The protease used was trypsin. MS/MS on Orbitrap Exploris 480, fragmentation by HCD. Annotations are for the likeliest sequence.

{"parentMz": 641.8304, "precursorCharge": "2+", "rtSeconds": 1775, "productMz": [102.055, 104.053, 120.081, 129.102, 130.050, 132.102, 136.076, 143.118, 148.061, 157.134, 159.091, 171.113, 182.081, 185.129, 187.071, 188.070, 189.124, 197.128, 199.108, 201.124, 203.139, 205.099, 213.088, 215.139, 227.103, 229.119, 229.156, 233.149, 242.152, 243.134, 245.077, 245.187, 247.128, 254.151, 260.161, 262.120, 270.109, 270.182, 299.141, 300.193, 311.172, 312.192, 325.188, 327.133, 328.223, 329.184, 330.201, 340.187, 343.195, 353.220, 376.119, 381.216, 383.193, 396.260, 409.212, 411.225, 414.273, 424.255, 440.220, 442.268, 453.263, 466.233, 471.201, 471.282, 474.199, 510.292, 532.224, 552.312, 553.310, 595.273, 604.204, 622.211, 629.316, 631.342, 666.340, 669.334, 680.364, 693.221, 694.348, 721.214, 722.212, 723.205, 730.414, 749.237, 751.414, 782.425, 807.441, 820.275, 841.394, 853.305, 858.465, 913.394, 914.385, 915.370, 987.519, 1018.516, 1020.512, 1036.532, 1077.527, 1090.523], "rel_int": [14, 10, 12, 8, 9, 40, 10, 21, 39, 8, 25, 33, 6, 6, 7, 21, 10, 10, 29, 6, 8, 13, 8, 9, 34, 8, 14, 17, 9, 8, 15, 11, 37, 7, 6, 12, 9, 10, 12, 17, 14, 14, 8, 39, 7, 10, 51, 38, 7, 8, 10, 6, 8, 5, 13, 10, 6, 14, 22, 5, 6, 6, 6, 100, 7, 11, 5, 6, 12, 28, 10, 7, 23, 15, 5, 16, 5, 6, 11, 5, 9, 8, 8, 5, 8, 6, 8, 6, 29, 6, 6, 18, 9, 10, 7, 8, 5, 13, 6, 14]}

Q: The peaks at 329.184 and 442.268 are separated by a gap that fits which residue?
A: The separation is 113.084, consistent with leucine or isoleucine (L/I) at residue mass 113.084.

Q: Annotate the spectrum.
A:
y1 +E 148.061
y2 +V 247.128
y6 629.316
y8 +PD 841.394
b2 +AV 171.113
b3 +A 242.152
b4 +S 329.184
b5 +L 442.268
b11 1036.532
y1-18 130.050
y2-18 229.119
b4-18 311.172
b5-18 424.255
b11-18 1018.516
a2 143.118
a5 414.273
immonium E 102.055

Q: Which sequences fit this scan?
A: AVASLPDPVGEVE
Match probability: 99%
Other contenders: none close

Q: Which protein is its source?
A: Gamma-glutamyl phosphate reductase (proA, A0A1M4WXN5, Desulfofundulus australicus), residues 88 to 100; the same sequence is also encoded elsewhere (other genes: 1).

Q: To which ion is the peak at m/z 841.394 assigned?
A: The ion observed at m/z 841.394 is y8. It represents the last 8 residues (PDPVGEVE), charge 1+.